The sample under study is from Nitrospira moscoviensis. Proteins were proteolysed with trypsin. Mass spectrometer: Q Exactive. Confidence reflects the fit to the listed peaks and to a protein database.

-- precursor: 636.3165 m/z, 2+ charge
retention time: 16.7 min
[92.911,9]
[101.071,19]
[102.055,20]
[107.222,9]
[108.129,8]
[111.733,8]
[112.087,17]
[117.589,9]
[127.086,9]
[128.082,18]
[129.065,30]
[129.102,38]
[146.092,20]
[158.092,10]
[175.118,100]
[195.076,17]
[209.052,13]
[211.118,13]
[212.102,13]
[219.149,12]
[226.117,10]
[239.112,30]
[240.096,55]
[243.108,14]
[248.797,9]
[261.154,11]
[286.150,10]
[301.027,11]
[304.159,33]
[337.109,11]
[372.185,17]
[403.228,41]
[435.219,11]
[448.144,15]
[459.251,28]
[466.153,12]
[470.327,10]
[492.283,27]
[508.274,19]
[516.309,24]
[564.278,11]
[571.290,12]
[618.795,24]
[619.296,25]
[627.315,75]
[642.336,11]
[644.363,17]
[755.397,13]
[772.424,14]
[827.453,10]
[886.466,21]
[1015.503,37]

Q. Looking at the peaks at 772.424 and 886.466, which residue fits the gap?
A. That is a gap of 114.042, so it matches asparagine (N) (residue mass 114.043).

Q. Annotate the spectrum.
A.
- 175.118: y1
- 627.315: precursor-H2O²⁺
- 240.096: b2-NH3
- 403.228: y3
- 1015.503: y8
- 304.159: y2
- 239.112: b2-H2O
- 516.309: y4
- 886.466: y7
- 102.055: E immonium
- 101.071: a1
- 644.363: y5
- 112.087: R-NH3 immonium
- 243.108: internal-NQ
- 772.424: y6
- 755.397: y6-NH3
- 435.219: y7-NH3²⁺
- 158.092: y1-NH3
- 286.150: y2-H2O

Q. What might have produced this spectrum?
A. QQENQQLVER (0.99)

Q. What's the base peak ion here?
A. The ion at m/z 175.118 is y1, corresponding to the last residue (R), charge 1+.